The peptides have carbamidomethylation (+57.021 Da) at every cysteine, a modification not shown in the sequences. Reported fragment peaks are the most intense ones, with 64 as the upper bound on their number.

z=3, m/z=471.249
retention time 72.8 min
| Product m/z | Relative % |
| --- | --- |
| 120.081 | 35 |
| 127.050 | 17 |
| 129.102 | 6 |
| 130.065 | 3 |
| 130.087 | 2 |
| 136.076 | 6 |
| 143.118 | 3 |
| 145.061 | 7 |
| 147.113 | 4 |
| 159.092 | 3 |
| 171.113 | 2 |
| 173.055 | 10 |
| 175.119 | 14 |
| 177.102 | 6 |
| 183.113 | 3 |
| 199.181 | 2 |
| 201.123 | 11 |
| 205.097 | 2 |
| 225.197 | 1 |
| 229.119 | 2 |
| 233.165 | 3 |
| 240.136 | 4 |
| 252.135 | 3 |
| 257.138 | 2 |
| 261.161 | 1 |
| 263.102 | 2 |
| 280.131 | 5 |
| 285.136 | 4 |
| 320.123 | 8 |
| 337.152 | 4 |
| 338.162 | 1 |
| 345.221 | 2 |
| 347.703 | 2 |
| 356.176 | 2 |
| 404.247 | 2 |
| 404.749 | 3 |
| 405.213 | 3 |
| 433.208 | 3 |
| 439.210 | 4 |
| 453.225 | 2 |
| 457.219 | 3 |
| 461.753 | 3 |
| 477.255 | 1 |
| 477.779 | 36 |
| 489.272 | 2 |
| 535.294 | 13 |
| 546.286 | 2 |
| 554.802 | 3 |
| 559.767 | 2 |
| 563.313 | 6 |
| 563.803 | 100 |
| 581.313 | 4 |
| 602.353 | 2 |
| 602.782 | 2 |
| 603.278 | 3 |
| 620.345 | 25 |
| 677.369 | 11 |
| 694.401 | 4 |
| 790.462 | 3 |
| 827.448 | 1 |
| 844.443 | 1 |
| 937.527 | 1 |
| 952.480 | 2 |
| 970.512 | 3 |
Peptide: GDIGN(deam)FLLSYRR
Match confidence: confident
Chemical formula: C63H98N18O19; Monoisotopic mass: 1410.7256 Da; Intensity explained: 74%; Bond coverage: 8 of 11; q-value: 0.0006; From protein: Saxitoxin and tetrodotoxin-binding protein 1 (A0A8C4IPC3); Location: 142-153; Taxon: Dicentrarchus labrax; Measured neutral mass: 1410.725 Da; Order taken from the database: G1-D2, S9-R11
Ion assignments: {"563.803": "y9^2+", "477.779": "y7^2+", "120.081": "immonium F", "620.345": "y10^2+", "175.119": "y1", "535.294": "y8^2+", "677.369": "y5-NH3", "201.123": "LS internal", "173.055": "b2", "320.123": "GN(deam)F internal", "145.061": "a2", "136.076": "immonium Y", "694.401": "y5", "581.313": "y4", "433.208": "IGN(deam)F internal", "790.462": "y6-NH3", "183.113": "LS-H2O internal", "233.165": "FL-CO internal", "554.802": "y9-H2O^2+", "143.118": "IG-CO internal", "347.703": "y5^2+", "171.113": "IG internal", "404.247": "y6^2+", "229.119": "DI internal", "489.272": "N(deam)FLL internal", "263.102": "N(deam)F internal", "477.255": "y3-NH3", "261.161": "FL internal", "937.527": "y7-NH3"}

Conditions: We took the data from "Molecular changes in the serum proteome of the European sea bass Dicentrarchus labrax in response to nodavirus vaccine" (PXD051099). The sample was obtained from Dicentrarchus labrax. Recorded for this sample: material: blood serum. Digest: trypsin. Run on Orbitrap Exploris 480.